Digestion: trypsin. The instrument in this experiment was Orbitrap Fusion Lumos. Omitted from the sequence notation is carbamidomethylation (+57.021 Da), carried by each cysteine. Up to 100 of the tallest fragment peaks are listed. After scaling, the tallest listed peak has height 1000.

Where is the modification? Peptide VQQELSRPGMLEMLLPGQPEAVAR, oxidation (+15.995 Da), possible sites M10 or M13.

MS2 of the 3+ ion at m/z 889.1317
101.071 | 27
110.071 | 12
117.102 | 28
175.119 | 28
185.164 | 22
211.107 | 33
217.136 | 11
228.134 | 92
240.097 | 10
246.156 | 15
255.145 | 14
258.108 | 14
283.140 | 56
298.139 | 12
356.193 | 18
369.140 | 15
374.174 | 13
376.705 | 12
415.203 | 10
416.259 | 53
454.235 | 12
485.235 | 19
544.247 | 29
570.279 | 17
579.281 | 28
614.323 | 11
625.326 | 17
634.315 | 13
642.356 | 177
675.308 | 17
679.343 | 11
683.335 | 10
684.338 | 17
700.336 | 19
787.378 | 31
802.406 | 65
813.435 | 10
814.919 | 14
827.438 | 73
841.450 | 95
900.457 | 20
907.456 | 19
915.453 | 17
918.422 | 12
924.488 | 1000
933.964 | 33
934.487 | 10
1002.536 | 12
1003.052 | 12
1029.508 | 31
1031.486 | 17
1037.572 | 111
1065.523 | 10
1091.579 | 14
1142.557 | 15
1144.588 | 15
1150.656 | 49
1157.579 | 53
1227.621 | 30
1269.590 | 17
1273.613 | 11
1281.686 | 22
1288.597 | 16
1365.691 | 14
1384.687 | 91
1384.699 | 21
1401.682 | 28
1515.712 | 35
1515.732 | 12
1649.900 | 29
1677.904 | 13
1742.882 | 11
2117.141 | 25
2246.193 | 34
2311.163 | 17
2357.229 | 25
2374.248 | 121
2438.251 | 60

ion(s): b10 at 1142.557, y12 at 1281.686 and b12 at 1384.687 | fits: M10 | does not fit: M13. Modification site M10, peptide VQQELSRPGM[Oxidation]LEMLLPGQPEAVAR.

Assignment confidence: 98%
Fragment annotation: {"imm(Q)": 101.071, "y1": 175.119, "b2-17": 211.107, "b2": 228.134, "int(QE-18)": 240.097, "y2": 246.156, "int(QE)": 258.108, "int(PGQ)": 283.140, "int(PEA)": 298.139, "b3": 356.193, "int(LEM)": 374.174, "y7-18^2": 376.705, "int(PGM[Oxidation]L)": 415.203, "y4": 416.259, "y9-17^2": 454.235, "b4": 485.235, "int(PGM[Oxidation]LE)": 544.247, "y6-17": 625.326, "y6": 642.356, "b12-17^2": 684.338, "y8": 827.438, "b7": 841.450, "y9-17": 907.456, "y9": 924.488, "y10": 1037.572, "b10": 1142.557, "y11": 1150.656, "y12": 1281.686, "b12": 1384.687, "b13": 1515.732, "b15-64": 1677.904, "y20-64": 2117.141, "y21-64": 2246.193, "y22-64": 2374.248, "y22": 2438.251}